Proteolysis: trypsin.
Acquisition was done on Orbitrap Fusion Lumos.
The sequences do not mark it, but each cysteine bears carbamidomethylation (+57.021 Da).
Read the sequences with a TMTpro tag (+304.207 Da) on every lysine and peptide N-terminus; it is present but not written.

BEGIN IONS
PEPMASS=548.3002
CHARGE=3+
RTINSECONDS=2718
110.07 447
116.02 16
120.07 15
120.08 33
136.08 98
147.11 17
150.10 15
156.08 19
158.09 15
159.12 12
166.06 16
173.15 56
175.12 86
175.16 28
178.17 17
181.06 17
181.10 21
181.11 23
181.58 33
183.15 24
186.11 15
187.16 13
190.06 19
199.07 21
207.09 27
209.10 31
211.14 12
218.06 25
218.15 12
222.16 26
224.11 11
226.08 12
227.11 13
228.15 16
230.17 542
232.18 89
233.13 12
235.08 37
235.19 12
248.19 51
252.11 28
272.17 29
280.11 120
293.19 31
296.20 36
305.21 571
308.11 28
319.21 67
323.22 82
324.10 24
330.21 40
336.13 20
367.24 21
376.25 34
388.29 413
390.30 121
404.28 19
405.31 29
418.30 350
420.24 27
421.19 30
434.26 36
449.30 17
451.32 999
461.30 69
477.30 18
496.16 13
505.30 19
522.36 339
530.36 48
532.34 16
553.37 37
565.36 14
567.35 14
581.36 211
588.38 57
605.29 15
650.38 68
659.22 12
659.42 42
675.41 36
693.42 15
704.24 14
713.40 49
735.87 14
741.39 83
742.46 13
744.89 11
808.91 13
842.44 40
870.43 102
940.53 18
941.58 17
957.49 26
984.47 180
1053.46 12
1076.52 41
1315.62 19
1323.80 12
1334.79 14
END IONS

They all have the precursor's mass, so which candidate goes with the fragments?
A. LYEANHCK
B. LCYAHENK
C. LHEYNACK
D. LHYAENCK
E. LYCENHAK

E

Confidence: secure, 99%
Fragment assignments: 110.07 = imm(H), 136.08 = imm(Y), 181.11 = internal HA-28, 209.10 = internal HA, 224.11 = internal NH-28, 252.11 = internal NH, 305.21 = cleaved tag, 324.10 = internal YC, 330.21 = y(3)^2, 390.30 = a(1), 418.30 = b(1), 451.32 = y(1), 522.36 = y(2), 553.37 = a(2), 581.36 = b(2), 659.42 = y(3), 713.40 = a(3), 741.39 = b(3), 842.44 = a(4), 870.43 = b(4), 984.47 = b(5)